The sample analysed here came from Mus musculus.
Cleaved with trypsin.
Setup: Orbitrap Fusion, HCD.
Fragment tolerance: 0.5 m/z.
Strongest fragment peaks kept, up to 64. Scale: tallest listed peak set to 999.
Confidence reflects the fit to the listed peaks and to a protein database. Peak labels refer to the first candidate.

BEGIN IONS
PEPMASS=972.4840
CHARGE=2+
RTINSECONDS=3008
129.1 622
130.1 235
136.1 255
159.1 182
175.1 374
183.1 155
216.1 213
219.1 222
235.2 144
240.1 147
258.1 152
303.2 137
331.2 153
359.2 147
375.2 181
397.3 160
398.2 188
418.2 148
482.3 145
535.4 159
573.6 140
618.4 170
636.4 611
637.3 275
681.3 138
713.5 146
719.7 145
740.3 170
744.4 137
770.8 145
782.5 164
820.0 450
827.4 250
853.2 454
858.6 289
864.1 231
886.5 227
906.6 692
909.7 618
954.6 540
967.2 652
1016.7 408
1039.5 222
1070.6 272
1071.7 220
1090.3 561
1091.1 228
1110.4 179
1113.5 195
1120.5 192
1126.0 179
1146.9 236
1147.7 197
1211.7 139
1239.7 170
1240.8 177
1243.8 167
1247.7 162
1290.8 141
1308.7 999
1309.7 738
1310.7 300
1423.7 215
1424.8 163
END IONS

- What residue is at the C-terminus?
  Arginine, symbol R.

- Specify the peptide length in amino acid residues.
  17 amino acid residues.

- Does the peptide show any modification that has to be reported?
  Modifications to report: none.

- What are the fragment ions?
  175.1 (y1 +R); 681.3 (y5); 782.5 (y6 +T); 1110.4 (y9 +ISQ); 1211.7 (y10 +T); 1308.7 (y11 +P); 1423.7 (y12 +D); 820.0 (y14^2 +SK); 219.1 (b2 +FA); 636.4 (b6); 375.2 (b4-H2O); 618.4 (b6-H2O); 637.3 (b6 M+1); 1309.7 (y11 M+1); 1424.8 (y12 M+1)

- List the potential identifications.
  FASSKDPTISQTFMLDR
Est. probability: 99%

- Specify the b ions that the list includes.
  b2 and b6.